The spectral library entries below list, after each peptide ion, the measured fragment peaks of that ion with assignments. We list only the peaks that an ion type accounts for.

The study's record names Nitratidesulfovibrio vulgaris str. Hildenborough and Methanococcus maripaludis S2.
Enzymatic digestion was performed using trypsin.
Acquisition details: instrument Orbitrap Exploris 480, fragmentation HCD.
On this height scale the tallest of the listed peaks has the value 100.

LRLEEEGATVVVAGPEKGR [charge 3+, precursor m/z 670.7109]
    171.150 -- 5.8 internal VV-CO
    173.129 -- 14.7 internal TV-CO
    175.120 -- 6.7 y1
    199.145 -- 5.2 internal VV
    201.124 -- 12.0 internal TV
    272.162 -- 14.3 internal ATV
    293.670 -- 10.7 y5^2+
    322.181 -- 18.8 y6^2+
    357.700 -- 21.0 y7^2+
    360.237 -- 6.5 y3
    407.234 -- 20.4 y8^2+
    449.738 -- 5.9 b8^2+
    456.769 -- 16.7 y9^2+
    491.256 -- 30.9 b9-H2O^2+
    500.262 -- 21.9 b9^2+
    506.303 -- 4.1 y10^2+
    540.790 -- 42.1 b10-H2O^2+
    549.796 -- 11.5 b10^2+
    586.334 -- 31.9 y5
    590.326 -- 4.2 b11-H2O^2+
    643.355 -- 86.2 y6
    664.703 -- 4.0 prec-H2O^3+
    714.393 -- 100.0 y7
    770.411 -- 6.1 b6
    813.461 -- 77.1 y8
    827.432 -- 9.2 b7
    898.467 -- 20.7 b8
    981.505 -- 33.6 b9-H2O
    999.515 -- 45.0 b9
    1011.601 -- 6.4 y10
    1070.584 -- 6.3 a10
    1098.584 -- 53.5 b10
    1197.654 -- 33.1 b11
    1296.729 -- 5.9 b12
    1367.763 -- 3.9 b13
Est. probability: 99%

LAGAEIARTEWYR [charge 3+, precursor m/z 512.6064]
    101.071 -- 5.0 internal AG-CO
    129.066 -- 3.4 internal AG
    136.076 -- 7.6 Imm-Y
    157.134 -- 21.4 a2
    159.094 -- 8.1 Imm-W
    175.120 -- 12.2 y1
    185.129 -- 11.4 b2
    242.150 -- 3.0 b3
    258.111 -- 2.8 internal GAE
    524.264 -- 4.2 y3
    547.794 -- 8.2 y8^2+
    612.315 -- 10.5 y9^2+
    647.834 -- 4.9 y10^2+
    676.344 -- 100.0 y11^2+
    711.863 -- 81.2 y12^2+
    754.356 -- 3.4 y5
    964.466 -- 6.6 y7-NH3
Est. probability: 99%

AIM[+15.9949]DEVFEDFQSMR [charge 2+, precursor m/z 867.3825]
    102.055 -- 3.5 Imm-E
    120.081 -- 11.4 Imm-F
    157.134 -- 22.0 a2
    175.120 -- 13.8 y1
    185.129 -- 16.4 b2
    263.071 -- 25.4 internal M[+15.9949]D
    268.167 -- 6.8 b3-CH4SO
    277.119 -- 3.5 internal FE
    332.165 -- 15.4 b3
    392.112 -- 22.6 internal M[+15.9949]DE
    393.193 -- 12.2 y3
    447.190 -- 9.4 b4
    491.181 -- 8.8 internal M[+15.9949]DEV
    512.235 -- 4.9 b5-CH4SO
    521.253 -- 5.8 y4
    548.241 -- 5.8 a5
    558.221 -- 4.1 b5-H2O
    576.235 -- 14.1 b5
    647.312 -- 3.3 a6
    668.321 -- 24.4 y5
    675.309 -- 7.6 b6
    783.347 -- 23.7 y6
    912.392 -- 34.7 y7
    1059.460 -- 100.0 y8
    1158.531 -- 49.0 y9
    1269.562 -- 4.1 y10-H2O
    1287.573 -- 15.1 y10
    1402.603 -- 32.5 y11
    1485.638 -- 4.8 y12-CH4SO
    1549.633 -- 3.9 y12
Est. probability: 99%